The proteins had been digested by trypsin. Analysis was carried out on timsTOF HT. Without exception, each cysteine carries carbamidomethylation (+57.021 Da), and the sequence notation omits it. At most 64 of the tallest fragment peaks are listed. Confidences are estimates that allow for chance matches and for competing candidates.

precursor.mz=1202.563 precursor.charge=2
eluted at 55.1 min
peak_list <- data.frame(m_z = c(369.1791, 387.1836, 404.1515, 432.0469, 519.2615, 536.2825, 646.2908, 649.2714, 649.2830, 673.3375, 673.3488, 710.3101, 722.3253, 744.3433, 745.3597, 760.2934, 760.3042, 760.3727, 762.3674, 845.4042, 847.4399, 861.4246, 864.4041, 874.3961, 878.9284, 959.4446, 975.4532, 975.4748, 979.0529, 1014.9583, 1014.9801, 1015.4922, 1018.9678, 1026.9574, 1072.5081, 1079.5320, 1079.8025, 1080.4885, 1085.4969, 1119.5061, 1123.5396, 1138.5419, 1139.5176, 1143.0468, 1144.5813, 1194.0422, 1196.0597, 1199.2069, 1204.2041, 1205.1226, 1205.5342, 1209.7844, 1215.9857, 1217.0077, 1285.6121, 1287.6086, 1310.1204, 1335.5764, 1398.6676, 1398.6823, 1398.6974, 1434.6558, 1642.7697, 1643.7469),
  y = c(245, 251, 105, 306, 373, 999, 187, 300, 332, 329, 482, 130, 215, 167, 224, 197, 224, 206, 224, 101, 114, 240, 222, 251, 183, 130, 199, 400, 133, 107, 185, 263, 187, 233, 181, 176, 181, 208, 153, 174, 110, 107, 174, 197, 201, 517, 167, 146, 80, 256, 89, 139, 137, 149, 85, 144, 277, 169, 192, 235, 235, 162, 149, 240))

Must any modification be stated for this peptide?
None.

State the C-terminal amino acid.
Residue: arginine (R).

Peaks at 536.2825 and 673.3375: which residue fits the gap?
The spacing of 137.0550 matches histidine (H), whose residue mass is 137.0589.

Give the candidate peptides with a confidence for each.
FVETGDIEDIFYNTSHPYTR (99%)

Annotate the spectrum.
536.28 is y4, 1194.04 is prec-NH3++, 975.47 is y8, 519.26 is y4-NH3, 649.28 is b6, 673.34 is y5, 861.42 is y7, 1398.68 is y11, 762.37 is b7, 760.37 is y6, 1119.51 is b10, 744.34 is b7-H2O, 1642.77 is y13, 1014.96 is y17++, 1138.54 is y9, 1285.61 is y10